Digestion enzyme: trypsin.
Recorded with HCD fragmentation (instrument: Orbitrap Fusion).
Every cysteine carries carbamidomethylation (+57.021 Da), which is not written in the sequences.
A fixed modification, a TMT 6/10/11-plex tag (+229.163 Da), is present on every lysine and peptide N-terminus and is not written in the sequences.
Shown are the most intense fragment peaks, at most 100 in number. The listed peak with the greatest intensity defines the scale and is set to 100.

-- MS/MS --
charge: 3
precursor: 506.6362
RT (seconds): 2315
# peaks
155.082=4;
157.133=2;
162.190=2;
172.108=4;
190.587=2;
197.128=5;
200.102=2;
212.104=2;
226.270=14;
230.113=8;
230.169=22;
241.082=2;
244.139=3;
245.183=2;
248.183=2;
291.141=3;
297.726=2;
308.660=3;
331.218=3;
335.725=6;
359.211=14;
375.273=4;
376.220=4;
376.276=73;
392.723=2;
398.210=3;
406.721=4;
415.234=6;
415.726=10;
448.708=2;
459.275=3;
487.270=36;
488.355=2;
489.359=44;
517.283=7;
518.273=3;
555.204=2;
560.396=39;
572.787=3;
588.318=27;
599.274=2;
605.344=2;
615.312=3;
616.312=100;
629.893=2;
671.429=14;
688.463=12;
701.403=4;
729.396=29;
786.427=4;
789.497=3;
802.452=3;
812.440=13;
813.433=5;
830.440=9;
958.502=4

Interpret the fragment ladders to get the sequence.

In neutral form, the 3+ precursor at m/z 506.6362 has a mass of 1516.887 Da.

Reading the y ions from the C-terminus, with water plus a proton (19.018) as the start:
y1 376.276: +357.258 = K(+229.16)
y2 489.359: +113.083 = L/I
y3 560.396: +71.037 = A
y5 789.497: +229.101 = maybe Q + T; order not shown
From the last y ion to the whole peptide (MH+): 728.40 = a gap (residues unknown)

The b ions, taken from the N-terminus, build up from a proton (1.007):
b1 359.211: +358.204 = E with the terminal +229.16
b2 487.270: +128.059 = Q
b3 616.312: +129.042 = E
b4 729.396: +113.084 = L/I
b5 830.440: +101.044 = T
b6 958.502: +128.062 = Q
Delta (MH+ - H2O - last b): 541.38 = a gap (residues unknown)

The peptide comes out as EQELTQAIK, calculated mass 1516.887 Da. Telling L from I takes more than these masses.

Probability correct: 99%
Fragment matches: 616.31 (b3); 376.28 (y1); 489.36 (y2); 560.40 (y3); 487.27 (b2); 729.40 (b4); 588.32 (a3); 230.17 (tag ion); 671.43 (y4-NH3); 359.21 (b1); 812.44 (b5-H2O); 830.44 (b5); 230.11 (int. TQ); 701.40 (a4); 172.11 (int. QA-CO); 958.50 (b6); 331.22 (a1); 789.50 (y5); 459.28 (a2); 802.45 (a5); 212.10 (int. TQ-H2O); 245.18 (y2++); 200.10 (int. QA)